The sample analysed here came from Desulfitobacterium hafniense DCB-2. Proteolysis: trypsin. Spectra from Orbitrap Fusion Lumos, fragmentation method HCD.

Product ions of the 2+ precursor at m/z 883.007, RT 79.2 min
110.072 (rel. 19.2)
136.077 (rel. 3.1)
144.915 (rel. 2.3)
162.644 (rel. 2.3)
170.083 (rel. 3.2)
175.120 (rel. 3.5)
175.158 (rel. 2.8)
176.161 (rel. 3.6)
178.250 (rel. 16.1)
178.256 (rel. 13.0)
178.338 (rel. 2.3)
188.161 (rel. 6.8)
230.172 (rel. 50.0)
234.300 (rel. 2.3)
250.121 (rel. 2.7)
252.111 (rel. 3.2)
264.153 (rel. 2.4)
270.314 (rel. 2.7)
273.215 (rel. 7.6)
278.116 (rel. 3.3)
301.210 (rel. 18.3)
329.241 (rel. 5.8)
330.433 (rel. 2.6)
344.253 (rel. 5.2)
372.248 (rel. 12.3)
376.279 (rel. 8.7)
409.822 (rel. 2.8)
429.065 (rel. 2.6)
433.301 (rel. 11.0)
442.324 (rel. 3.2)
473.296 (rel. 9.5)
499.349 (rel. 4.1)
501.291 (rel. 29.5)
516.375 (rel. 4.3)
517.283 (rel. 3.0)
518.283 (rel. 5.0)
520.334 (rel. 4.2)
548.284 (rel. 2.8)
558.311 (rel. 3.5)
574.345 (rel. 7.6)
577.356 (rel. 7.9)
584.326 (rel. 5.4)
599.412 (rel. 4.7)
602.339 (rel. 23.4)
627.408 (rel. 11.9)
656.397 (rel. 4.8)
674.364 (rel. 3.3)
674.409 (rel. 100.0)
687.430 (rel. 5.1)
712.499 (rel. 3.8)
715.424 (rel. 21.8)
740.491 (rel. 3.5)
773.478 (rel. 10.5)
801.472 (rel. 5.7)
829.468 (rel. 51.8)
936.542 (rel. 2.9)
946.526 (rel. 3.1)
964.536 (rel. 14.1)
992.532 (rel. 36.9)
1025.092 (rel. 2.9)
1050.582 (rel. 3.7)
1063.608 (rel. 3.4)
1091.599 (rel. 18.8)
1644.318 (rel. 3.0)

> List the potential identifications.
(tmt)-AAETLNYVPGSGK(tmt) [99%]

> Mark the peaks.
Imm-Y (136.077); intact tag (230.172); internal NY-CO (250.121); a1 (273.215); internal NY (278.116); b1 (301.210); a2 (344.253); b2 (372.248); y1 (376.279); y2 (433.301); a3 (473.296); b3 (501.291); y8-NH3^2 (517.283); y3 (520.334); a4 (574.345); y4 (577.356); b4-H2O (584.326); b4 (602.339); y5-H2O (656.397); y5 (674.409); a5 (687.430); b5 (715.424); y6 (773.478); a6 (801.472); b6 (829.468); y7 (936.542); a7 (964.536); b7 (992.532); y8 (1050.582); a8 (1063.608); b8 (1091.599)

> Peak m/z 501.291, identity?
You are looking at b3 at m/z 501.291, which corresponds to the first 3 residues (AAE), charge 1+.

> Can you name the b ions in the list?
b1, b2, b3, b4, b5, b6, b7 and b8.

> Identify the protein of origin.
3-chloro-4-hydroxyphenylacetate reductive dehalogenase (cprA, P81594), residues 42 to 54.

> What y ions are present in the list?
y1, y2, y3, y4, y5, y6, y7 and y8.